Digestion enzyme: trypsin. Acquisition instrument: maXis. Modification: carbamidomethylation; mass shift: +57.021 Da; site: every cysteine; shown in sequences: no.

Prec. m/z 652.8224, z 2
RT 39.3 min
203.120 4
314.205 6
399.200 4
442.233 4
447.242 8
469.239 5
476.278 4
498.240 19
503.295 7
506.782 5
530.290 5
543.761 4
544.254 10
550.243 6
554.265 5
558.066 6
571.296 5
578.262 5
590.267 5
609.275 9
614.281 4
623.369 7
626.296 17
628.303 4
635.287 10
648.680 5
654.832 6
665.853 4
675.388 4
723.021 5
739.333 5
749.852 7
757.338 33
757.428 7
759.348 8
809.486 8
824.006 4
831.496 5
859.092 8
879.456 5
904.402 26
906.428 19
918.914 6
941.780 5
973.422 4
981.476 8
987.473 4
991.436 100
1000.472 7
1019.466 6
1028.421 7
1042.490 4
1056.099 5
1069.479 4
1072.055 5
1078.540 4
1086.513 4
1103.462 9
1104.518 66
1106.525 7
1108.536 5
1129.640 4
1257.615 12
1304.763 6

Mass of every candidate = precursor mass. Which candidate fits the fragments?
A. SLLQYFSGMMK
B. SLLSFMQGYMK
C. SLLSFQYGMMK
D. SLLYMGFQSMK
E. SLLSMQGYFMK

The answer is B. The b and y ion matches total 3 for A, 7 for B, 5 for C, 3 for D and 4 for E.

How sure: 99%
Fragment matches: y4 at 498.240 | y5 at 626.296 | y6 at 757.338 | y7 at 904.402 | y8 at 991.436 | y9 at 1104.518 | b3 at 314.205 | y5-NH3 at 609.275 | y8-H2O at 973.422 | y9-H2O at 1086.513 | y9-H2O 2+ at 543.761 | y9-NH3 2+ at 544.254 | b5-H2O at 530.290